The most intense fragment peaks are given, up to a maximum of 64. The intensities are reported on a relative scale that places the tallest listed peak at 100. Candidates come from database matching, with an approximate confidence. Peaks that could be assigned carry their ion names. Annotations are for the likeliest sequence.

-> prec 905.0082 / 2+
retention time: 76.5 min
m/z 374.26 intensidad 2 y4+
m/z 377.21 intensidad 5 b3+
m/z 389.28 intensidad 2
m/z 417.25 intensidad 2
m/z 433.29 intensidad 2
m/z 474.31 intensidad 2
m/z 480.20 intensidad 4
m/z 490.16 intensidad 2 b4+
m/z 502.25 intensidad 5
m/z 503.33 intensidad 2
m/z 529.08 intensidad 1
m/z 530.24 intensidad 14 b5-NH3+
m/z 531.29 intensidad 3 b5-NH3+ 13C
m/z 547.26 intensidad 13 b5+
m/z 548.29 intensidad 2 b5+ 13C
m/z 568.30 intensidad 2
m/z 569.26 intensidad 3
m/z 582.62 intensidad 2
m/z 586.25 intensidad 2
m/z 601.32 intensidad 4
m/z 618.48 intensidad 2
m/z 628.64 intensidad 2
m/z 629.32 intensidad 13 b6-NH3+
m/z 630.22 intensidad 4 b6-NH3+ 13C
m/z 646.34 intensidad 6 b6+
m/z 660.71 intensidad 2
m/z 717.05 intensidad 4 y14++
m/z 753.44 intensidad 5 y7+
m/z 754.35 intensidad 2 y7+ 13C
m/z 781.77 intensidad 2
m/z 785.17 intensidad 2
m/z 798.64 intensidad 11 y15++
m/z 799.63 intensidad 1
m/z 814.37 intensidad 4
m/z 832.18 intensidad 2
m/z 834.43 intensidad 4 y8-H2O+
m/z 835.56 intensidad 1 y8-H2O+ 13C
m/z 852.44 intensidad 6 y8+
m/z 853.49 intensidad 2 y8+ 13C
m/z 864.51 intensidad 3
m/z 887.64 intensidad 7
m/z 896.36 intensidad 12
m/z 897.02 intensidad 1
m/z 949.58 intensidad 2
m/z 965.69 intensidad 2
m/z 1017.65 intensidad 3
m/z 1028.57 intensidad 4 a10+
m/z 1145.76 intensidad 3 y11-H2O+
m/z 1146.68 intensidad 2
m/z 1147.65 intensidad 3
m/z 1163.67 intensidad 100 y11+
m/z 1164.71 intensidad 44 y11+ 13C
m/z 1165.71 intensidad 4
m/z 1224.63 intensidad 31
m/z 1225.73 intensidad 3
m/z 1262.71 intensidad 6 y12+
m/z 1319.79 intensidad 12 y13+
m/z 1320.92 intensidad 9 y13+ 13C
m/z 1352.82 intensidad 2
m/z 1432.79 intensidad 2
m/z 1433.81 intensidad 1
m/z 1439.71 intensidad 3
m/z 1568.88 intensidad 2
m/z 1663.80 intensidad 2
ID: [Carbamidomethyl]-GVYLGVPTLVNQHGAVK
Assignment confidence: leaning
Observed mass: 1808.002 Da

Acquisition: The sample comes from Staphylococcus aureus subsp. aureus str. Newman. Experimental condition: strain: Newman; material: cells; medium: chemically defined medium without methionine; treatment: methionine addition after methionine deprivation; dose: 10 mM methionine; time: 60 min after methionine addition; method: Orbitrap Elite, label-free. Proteins were digested with trypsin. The spectra were recorded with CID fragmentation. The fragment scans are low resolution (about ±0.5 m/z).